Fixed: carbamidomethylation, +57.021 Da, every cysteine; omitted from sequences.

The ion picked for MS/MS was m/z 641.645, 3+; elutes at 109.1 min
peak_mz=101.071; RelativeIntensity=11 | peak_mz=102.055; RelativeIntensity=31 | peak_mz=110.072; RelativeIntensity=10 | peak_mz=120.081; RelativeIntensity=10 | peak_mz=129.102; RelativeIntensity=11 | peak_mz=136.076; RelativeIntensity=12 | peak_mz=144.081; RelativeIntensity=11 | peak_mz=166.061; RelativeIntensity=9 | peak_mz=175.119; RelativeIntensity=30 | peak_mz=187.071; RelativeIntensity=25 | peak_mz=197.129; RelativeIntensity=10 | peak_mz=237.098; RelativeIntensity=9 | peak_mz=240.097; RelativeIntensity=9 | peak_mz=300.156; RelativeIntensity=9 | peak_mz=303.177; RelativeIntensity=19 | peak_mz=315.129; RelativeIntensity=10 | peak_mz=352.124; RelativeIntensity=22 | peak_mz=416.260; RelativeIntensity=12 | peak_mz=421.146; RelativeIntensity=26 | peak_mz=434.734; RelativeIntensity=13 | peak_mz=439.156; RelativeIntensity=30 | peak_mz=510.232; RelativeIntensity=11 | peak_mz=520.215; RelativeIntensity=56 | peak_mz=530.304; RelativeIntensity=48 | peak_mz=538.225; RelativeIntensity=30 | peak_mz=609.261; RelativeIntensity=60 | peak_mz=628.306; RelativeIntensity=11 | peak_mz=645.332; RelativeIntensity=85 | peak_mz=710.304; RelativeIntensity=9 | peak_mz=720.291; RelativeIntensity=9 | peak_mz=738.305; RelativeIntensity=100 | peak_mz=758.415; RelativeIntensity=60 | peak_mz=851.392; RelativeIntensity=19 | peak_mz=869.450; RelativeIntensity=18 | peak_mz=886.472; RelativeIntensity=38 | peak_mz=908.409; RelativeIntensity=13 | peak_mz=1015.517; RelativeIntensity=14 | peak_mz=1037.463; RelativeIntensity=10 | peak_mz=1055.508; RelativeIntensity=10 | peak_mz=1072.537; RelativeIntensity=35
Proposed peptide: [Formyl]-HADSVAELGEQIDNLQR
Est. probability: 0.90
PTMs: formylation on the N-terminus
Theoretical neutral mass: 1921.9130 Da
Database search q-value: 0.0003
Measured neutral mass: 1921.913 Da
Residues the ladder does not order: none
Assigned peaks: 738.305 b7+, 645.332 y5+, 758.415 y6+, 609.261 b6+, 520.215 b5-H2O+, 530.304 y4+, 886.472 y7+, 1072.537 y9+, 102.055 imm E, 538.225 b5+, 439.156 b4+, 175.119 y1+, 421.146 b4-H2O+, 187.071 AD internal, 352.124 b3+, 851.392 b8+, 303.177 y2+, 869.450 y7-NH3+, 1015.517 y8+, 434.734 y7-H2O++, 908.409 b9+, 416.260 y3+, 628.306 y5-NH3+, 510.232 a5+, 101.071 imm Q, 1055.508 y9-NH3+, 315.129 GEQ internal, 110.072 imm H, 166.061 b1+, 720.291 b7-H2O+, 237.098 b2+, 300.156 VAE internal

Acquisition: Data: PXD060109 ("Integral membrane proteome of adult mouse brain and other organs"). Derived from Mus musculus. The sample: genotype: wild type; material: heart; extract: integral membrane fraction (carbonate-extracted); time: adult. The proteins were cleaved with trypsin.